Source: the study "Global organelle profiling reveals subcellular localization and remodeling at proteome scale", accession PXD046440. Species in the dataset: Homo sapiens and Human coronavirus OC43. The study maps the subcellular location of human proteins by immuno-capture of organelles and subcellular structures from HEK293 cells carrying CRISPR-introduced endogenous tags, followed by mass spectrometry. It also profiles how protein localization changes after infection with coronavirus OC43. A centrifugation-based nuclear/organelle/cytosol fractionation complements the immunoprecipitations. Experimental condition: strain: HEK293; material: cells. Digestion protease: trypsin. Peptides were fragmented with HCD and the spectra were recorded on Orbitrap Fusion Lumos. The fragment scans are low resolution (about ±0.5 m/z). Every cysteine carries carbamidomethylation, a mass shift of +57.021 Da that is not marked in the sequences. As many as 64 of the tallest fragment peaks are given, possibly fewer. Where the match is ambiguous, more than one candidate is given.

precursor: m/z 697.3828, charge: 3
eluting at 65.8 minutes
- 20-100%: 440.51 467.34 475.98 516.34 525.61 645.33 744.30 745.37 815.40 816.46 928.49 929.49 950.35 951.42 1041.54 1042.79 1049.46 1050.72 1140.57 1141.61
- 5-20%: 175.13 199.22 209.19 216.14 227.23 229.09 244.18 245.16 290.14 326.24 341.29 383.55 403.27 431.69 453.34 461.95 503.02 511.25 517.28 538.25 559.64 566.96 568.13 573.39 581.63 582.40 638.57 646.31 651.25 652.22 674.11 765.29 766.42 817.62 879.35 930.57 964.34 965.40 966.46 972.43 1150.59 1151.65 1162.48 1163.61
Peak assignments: none
Best hit: unassigned